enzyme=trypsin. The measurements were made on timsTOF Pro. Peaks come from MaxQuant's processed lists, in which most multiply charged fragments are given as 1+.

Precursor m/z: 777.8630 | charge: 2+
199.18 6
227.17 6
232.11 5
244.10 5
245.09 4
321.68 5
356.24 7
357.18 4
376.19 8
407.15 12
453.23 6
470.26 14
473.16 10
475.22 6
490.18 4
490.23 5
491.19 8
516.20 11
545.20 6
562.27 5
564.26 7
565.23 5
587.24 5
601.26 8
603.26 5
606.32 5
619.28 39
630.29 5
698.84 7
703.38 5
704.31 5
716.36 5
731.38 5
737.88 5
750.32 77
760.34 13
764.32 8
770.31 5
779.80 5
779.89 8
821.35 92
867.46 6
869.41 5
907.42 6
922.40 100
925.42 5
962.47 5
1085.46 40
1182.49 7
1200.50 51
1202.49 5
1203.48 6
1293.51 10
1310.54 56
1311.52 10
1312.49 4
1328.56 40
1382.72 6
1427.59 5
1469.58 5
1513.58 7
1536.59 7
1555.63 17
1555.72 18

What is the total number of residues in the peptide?
Its length is 13 residues.

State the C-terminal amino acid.
The residue is arginine (R).

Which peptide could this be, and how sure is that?
LLQDYTAMENSNR
Probability correct: 99%

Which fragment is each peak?
922.40 = y_8, 821.35 = y_7, 750.32 = y_6, 1310.54 = y_11-H2O, 1200.50 = y_10, 1328.56 = y_11, 1085.46 = y_9, 619.28 = y_5, 470.26 = b_4, 407.15 = int QDY, 1311.52 = y_11-NH3, 376.19 = y_3, 601.26 = y_5-H2O, 1182.49 = y_10-H2O, 199.18 = a_2, 453.23 = b_4-NH3, 227.17 = b_2, 490.23 = y_4, 716.36 = b_6-H2O

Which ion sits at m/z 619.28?
At m/z 619.28 the ion is y_5, which denotes the last 5 residues (ENSNR), charge 1+.

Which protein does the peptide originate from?
FAD-dependent oxidoreductase domain-containing protein 2 (Foxred2, Q3USW5), residues 630 to 642.

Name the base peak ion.
The ion y_8 gives the peak at m/z 922.40; it corresponds to the last 8 residues (TAMENSNR), charge 1+.

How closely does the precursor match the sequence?
A theoretical m/z of 777.8645 puts the error at -1.9 ppm.